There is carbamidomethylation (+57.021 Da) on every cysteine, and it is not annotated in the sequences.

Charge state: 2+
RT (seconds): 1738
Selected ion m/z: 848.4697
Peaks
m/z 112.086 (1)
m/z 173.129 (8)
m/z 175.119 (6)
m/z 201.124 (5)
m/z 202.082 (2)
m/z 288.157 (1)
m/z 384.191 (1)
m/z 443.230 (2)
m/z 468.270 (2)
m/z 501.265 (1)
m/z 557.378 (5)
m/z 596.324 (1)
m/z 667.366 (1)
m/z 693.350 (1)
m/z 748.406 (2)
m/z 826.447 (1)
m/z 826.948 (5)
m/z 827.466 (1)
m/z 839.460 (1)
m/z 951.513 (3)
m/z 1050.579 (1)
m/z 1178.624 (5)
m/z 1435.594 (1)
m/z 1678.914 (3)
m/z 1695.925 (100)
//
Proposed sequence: TVSNVGAVGVQAGAPGRR
Confidence: low
Fragment assignments: 112.086 = R-NH3 immonium, 173.129 = a2, 175.119 = y1, 201.124 = b2, 288.157 = b3, 384.191 = b4-H2O, 468.270 = y4-NH3, 501.265 = b5, 596.324 = y6-NH3, 667.366 = y7-NH3, 748.406 = y16(2+), 839.460 = prec-H2O(2+), 951.513 = y10-NH3, 1050.579 = y11-NH3, 1178.624 = y13-NH3, 1695.925 = prec

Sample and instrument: Conditions of this sample: material: cell pellet. The protease used was trypsin. Instrument for these spectra: Q Exactive.